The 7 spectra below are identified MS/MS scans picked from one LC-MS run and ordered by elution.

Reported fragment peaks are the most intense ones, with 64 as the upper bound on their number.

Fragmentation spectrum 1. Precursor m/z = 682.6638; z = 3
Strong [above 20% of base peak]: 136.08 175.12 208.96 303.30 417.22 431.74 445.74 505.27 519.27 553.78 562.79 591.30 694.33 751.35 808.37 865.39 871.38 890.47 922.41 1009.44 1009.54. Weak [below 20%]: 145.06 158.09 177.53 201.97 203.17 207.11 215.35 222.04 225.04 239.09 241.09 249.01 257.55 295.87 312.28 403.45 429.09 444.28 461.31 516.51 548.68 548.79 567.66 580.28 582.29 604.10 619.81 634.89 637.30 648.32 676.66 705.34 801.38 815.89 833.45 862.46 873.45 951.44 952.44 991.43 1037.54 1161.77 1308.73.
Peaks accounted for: 175.12 (y1 +R), 417.22 (y4 +GGQ), 580.28 (y5 +Y), 637.30 (y6 +G), 694.33 (y7 +G), 751.35 (y8 +G), 808.37 (y9 +G), 865.39 (y10 +G), 922.41 (y11 +G), 1009.44 (y12 +S), 461.31 (b1 +(+304.21)-R), 833.45 (b7), 890.47 (b8 +G), 445.74 (b8^2), 1037.54 (b9 +F), 519.27 (b9^2), 562.79 (b10^2 +S), 591.30 (b11^2 +G), 619.81 (b12^2 +G), 648.32 (b13^2 +G), 705.34 (b15^2 +GG), 158.09 (y1-17), 991.43 (y12-18), 873.45 (b8-17), 553.78 (b10-18^2), 582.29 (b11-18^2), 1009.54 (a9), 676.66 (precursor-18^3), 145.06 (int. SG), 136.08 (imm Y)
Candidate: (+304.21)-RSGGGGGGFSGGGGGGYGGQR
Match confidence: 0.99
Next best: nothing close
Chemical formula: C76[13C]7H128N31[15N]O29
Monoisotopic mass: 2044.9730 Da
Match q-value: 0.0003
Protein: Low temperature-responsive RNA-binding protein (LTR, A0A9R1N1E5)

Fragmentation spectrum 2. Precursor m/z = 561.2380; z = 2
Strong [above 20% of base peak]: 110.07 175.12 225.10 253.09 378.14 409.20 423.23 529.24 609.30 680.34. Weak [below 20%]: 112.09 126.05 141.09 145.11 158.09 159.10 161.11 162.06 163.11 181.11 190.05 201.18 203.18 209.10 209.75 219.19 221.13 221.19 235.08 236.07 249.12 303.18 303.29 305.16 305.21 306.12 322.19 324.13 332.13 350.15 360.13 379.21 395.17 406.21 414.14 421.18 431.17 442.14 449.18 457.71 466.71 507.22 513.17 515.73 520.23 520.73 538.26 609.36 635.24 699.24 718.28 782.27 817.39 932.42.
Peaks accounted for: 175.12 (y1 +R), 322.19 (y2 +F), 423.23 (y3 +T), 538.26 (y4 +D), 609.30 (y5 +A), 680.34 (y6 +A), 817.39 (y7 +H), 409.20 (y7^2), 932.42 (y8 +D), 466.71 (y8^2), 190.05 (b1 +(+42.01)-M(+15.99)), 442.14 (b3 +DH), 513.17 (b4 +A), 699.24 (b6 +AD), 158.09 (y1-17), 305.16 (y2-17), 406.21 (y3-17), 457.71 (y8-18^2), 378.14 (b3-64), 449.18 (b4-64), 635.24 (b6-64), 782.27 (b7-18), 162.06 (a1), 414.14 (a3), 529.24 (precursor-64^2), 181.11 (int. HA-28), 209.10 (int. HA), 221.13 (int. TF-28), 225.10 (int. DH-28), 249.12 (int. TF), 253.09 (int. DH), 324.13 (int. DHA), 395.17 (int. DHAA), 110.07 (imm H), 112.09 (imm R-17)
Candidate: (+42.01)-M(+15.99)DHAADTFR
Match confidence: 0.99
Next best: nothing close
Chemical formula: C46H68N14O17S
Monoisotopic mass: 1120.4608 Da
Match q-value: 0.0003

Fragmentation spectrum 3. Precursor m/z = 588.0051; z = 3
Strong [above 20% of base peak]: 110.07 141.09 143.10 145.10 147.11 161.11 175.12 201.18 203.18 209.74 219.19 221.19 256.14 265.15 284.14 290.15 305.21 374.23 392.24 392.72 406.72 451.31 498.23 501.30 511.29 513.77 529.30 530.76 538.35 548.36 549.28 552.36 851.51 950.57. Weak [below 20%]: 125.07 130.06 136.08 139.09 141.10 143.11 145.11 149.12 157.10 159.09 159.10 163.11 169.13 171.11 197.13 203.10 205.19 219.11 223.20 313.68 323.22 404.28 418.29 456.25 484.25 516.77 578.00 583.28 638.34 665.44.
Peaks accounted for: 451.31 (y1 +K(+304.21)), 552.36 (y2 +T), 665.44 (y3 +I), 851.51 (y5 +DA), 950.57 (y6 +V), 392.24 (b1 +(+304.21)-S), 529.30 (b2 +H), 265.15 (b2^2), 313.68 (b3^2 +P), 406.72 (b4^2 +W), 456.25 (b5^2 +V), 513.77 (b6^2 +D), 549.28 (b7^2 +A), 511.29 (b2-18), 256.14 (b2-18^2), 501.30 (a2), 498.23 (int. PWVD), 110.07 (imm H), 159.09 (imm W), 305.21 (intact tag)
Candidate: (+304.21)-SHPWVDAITK(+304.21)
Match confidence: 0.99
Next best: nothing close
Chemical formula: C67[13C]14H128N20[15N]2O21
Monoisotopic mass: 1761.0035 Da
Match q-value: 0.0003

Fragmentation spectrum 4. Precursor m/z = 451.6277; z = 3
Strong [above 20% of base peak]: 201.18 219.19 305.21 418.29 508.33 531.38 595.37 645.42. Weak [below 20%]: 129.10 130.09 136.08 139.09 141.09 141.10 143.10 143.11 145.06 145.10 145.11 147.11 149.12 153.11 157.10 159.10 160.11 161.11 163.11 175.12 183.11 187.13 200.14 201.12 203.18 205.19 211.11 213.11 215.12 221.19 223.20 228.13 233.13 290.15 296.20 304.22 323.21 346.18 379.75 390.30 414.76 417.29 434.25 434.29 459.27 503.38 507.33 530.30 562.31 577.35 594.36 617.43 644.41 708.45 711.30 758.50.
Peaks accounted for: 508.33 (y2 +GK(+304.21)), 595.37 (y3 +S), 708.45 (y4 +L), 418.29 (b1 +(+304.21)-L), 531.38 (b2 +I), 645.42 (b3 +N), 758.50 (b4 +L), 434.29 (y1-17), 577.35 (y3-18), 390.30 (a1), 503.38 (a2), 617.43 (a3), 145.06 (int. SG), 183.11 (int. LS-18), 200.14 (int. IN-28), 201.12 (int. LS), 228.13 (int. IN), 305.21 (intact tag)
Candidate: (+304.21)-LINLSGK(+304.21)
Match confidence: 0.99
Next best: nothing close
Chemical formula: C47[13C]14H109N15[15N]2O16
Monoisotopic mass: 1351.8649 Da
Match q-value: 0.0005
Protein: Photosystem II CP43 reaction center protein (psbC, Q9XPS4)

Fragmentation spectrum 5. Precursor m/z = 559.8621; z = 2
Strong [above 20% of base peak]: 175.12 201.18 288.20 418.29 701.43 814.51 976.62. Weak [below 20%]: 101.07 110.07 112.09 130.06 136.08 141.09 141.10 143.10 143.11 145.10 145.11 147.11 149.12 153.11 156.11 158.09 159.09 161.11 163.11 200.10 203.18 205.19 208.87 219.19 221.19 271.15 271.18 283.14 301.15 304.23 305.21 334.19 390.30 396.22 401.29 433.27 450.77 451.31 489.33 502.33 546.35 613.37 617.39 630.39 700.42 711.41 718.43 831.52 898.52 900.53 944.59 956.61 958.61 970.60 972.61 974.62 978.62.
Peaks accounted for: 175.12 (y1 +R), 288.20 (y2 +L), 401.29 (y3 +L), 502.33 (y4 +T), 630.39 (y5 +Q), 701.43 (y6 +A), 418.29 (b1 +(+304.21)-I), 489.33 (b2 +A), 617.39 (b3 +Q), 718.43 (b4 +T), 831.52 (b5 +L), 944.59 (b6 +L), 158.09 (y1-17), 271.18 (y2-17), 613.37 (y5-17), 700.42 (b4-18), 390.30 (a1), 200.10 (int. AQ), 283.14 (int. AQT-18), 301.15 (int. AQT), 101.07 (imm Q), 112.09 (imm R-17), 305.21 (intact tag)
Candidate: (+304.21)-IAQTLLR
Match confidence: 0.98
Next best: nothing close
Chemical formula: C43[13C]7H91N14[15N]O13
Monoisotopic mass: 1117.7126 Da
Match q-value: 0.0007

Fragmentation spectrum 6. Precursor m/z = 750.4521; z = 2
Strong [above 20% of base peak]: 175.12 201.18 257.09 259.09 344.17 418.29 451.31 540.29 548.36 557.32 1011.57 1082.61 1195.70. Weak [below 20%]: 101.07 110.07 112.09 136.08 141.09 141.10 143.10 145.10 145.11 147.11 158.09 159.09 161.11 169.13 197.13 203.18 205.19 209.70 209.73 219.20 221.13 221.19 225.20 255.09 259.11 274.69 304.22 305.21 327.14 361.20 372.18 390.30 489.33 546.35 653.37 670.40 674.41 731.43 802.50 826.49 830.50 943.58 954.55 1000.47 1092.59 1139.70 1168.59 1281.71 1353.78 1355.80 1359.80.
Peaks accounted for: 175.12 (y1 +R), 361.20 (y2 +W), 557.32 (y4 +PV), 670.40 (y5 +L), 826.49 (y7 +GV), 954.55 (y8 +Q), 1011.57 (y9 +G), 1082.61 (y10 +A), 418.29 (b1 +(+304.21)-L), 489.33 (b2 +A), 546.35 (b3 +G), 674.41 (b4 +Q), 731.43 (b5 +G), 830.50 (b6 +V), 943.58 (b7 +L), 1139.70 (b9 +PV), 158.09 (y1-17), 344.17 (y2-17), 540.29 (y4-17), 653.37 (y5-17), 390.30 (a1), 802.50 (a6), 169.13 (int. PV-28), 197.13 (int. PV), 101.07 (imm Q), 112.09 (imm R-17), 159.09 (imm W), 305.21 (intact tag)
Candidate: (+304.21)-LAGQGVLPVWR
Match confidence: 0.99
Next best: nothing close
Chemical formula: C63[13C]7H114N19[15N]O16
Monoisotopic mass: 1498.8927 Da
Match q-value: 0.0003

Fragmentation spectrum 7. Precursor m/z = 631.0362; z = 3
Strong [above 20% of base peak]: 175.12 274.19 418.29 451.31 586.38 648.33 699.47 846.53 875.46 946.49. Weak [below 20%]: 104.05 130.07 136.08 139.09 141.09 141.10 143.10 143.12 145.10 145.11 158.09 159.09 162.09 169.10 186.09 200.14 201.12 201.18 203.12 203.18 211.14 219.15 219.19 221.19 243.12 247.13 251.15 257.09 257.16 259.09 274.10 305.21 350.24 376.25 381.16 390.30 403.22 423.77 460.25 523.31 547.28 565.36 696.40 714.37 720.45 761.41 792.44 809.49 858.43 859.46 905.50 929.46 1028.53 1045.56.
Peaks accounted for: 175.12 (y1 +R), 274.19 (y2 +V), 460.25 (y4 +GE), 547.28 (y5 +S), 648.33 (y6 +T), 761.41 (y7 +I), 875.46 (y8 +N), 946.49 (y9 +A), 1045.56 (y10 +V), 418.29 (b1 +(+304.21)-I), 586.38 (b3 +PA), 699.47 (b4 +L), 846.53 (b5 +F), 158.09 (y1-17), 257.16 (y2-17), 858.43 (y8-17), 929.46 (y9-17), 1028.53 (y10-17), 390.30 (a1), 141.10 (int. PA-28), 169.10 (int. PA), 186.09 (int. AN), 274.10 (int. SGE)
Candidate: (+304.21)-IPALFVANITSGEVR
Match confidence: 0.99
Next best: nothing close
Chemical formula: C79[13C]7H143N22[15N]O24
Monoisotopic mass: 1890.0882 Da
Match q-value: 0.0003
Protein: acylaminoacyl-peptidase (LOC123061550, A0A3B5Y3S2)

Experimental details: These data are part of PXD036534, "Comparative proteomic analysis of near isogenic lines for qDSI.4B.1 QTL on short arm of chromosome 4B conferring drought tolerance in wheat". Derived from Triticum aestivum. The proteins were cleaved with trypsin. Mass spectrometer used: Q Exactive HF.